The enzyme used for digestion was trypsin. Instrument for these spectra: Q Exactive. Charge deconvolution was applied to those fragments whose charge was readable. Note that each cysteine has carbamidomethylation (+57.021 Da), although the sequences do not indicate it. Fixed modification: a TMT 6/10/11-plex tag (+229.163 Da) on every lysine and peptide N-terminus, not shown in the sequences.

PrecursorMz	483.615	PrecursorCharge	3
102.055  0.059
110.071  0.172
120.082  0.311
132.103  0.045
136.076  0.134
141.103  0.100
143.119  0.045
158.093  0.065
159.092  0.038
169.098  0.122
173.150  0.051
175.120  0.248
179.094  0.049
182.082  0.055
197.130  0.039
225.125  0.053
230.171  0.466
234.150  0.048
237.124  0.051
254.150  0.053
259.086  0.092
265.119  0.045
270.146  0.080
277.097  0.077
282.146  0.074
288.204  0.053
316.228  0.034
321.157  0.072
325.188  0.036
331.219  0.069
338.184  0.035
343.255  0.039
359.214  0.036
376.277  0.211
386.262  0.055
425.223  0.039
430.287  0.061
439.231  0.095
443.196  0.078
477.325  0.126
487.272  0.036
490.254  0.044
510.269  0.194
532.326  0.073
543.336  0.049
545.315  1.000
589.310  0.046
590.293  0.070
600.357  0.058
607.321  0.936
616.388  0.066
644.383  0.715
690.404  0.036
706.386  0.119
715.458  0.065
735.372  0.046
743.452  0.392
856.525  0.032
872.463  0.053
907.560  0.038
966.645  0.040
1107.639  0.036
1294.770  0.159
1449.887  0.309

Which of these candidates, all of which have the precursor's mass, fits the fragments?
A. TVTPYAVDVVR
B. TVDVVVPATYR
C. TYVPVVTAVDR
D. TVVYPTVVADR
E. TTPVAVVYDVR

B, namely TVDVVVPATYR. Matches among the b and y ions: 3 for A, 11 for B, 3 for C, 3 for D and 2 for E.

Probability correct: 99%
Assignments:
b3	545.315
y5	607.321
b4	644.383
cleaved tag	230.171
b5	743.452
y1	175.120
y4	510.269
Imm-Y	136.076
int. PA	169.098
y6	706.386
int. PA-CO	141.103
y3	439.231
int. PAT	270.146
y2-NH3	321.157
y5-NH3	590.293
b1	331.219
a4	616.388
a5	715.458
y1-NH3	158.093
b2	430.287
int. TY-CO	237.124
y5-H2O	589.310
int. TY	265.119
int. VP	197.130
y2	338.184